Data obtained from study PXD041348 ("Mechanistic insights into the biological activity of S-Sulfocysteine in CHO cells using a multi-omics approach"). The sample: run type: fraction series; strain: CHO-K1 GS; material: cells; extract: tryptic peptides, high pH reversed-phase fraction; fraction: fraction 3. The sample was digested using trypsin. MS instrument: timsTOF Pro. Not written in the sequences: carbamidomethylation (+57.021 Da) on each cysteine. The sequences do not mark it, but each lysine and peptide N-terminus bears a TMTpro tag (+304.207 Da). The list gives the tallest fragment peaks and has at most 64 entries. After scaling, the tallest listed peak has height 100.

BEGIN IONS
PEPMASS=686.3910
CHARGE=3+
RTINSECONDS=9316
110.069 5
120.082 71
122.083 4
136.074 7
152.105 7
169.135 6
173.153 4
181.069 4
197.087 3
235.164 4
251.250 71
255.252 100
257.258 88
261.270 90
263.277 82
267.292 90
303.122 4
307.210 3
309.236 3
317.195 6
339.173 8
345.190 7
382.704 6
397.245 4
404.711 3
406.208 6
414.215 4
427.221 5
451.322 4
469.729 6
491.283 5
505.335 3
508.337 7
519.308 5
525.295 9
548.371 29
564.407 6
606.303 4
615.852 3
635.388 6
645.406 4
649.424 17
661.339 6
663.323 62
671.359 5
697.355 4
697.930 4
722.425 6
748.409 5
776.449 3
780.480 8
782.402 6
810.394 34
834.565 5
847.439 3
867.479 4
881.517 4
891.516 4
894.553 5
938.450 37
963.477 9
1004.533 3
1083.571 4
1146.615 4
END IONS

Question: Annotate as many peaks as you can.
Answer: 451.322 is y1+ +K; 548.371 is y2+ +P; 649.424 is y3+ +T; 697.930 is y9++; 491.283 is b2+ +AD; 606.303 is b3+ +D; 663.323 is b4+ +G; 810.394 is b5+ +F; 938.450 is b6+ +Q; 1146.615 is b8-H2O+; 782.402 is a5+; 120.082 is imm F

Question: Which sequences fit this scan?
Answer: ADDGFQLLLMTPK (99%)